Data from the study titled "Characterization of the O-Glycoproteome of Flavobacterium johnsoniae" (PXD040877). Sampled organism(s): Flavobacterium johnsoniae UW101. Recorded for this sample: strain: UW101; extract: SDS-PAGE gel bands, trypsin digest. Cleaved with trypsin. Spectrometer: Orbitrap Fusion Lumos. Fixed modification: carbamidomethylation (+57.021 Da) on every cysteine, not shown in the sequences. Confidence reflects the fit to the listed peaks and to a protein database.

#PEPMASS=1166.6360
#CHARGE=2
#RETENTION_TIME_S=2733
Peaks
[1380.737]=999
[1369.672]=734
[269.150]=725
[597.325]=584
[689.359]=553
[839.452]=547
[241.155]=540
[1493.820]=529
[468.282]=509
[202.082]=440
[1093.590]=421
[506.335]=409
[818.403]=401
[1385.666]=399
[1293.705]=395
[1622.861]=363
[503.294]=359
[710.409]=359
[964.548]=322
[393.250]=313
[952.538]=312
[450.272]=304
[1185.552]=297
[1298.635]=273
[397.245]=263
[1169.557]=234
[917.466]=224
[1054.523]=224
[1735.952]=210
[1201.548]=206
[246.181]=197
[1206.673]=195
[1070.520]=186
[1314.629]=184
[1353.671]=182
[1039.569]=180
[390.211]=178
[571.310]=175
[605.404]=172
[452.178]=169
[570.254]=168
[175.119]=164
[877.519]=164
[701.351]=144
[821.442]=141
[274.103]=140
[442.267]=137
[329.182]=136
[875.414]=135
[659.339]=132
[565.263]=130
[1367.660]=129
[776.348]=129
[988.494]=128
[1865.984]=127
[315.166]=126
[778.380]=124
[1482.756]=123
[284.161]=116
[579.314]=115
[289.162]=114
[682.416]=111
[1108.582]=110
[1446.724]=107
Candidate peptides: {"(+26.02)-IEKAELEISSIESGSQVLFVK": "90%"}
PTMs: an acetaldehyde adduct on the N-terminus
Intensity explained: 58%
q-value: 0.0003
Protein: T9SS type A sorting domain-containing protein (Fjoh_3108, A5FF99)
Taxon: Flavobacterium johnsoniae
Measured neutral mass: 2331.257 Da
Peaks accounted for: 241.16 (a2) | 246.18 (y2) | 269.15 (b2) | 274.10 (internal ESG) | 315.17 (internal SQV) | 329.18 (internal EKA) | 393.25 (y3) | 397.25 (b3) | 442.27 (internal KAEL) | 450.27 (b4-18) | 468.28 (b4) | 506.34 (y4) | 579.31 (b5-18) | 597.33 (b5) | 605.40 (y5) | 682.42 (a6) | 710.41 (b6) | 821.44 (b7-18) | 839.45 (b7) | 877.52 (y8) | 952.54 (b8) | 964.55 (y9) | 1039.57 (b9) | 1093.59 (y10) | 1108.58 (b10-18) | 1206.67 (y11) | 1293.71 (y12) | 1380.74 (y13) | 1493.82 (y14) | 1622.86 (y15) | 1735.95 (y16)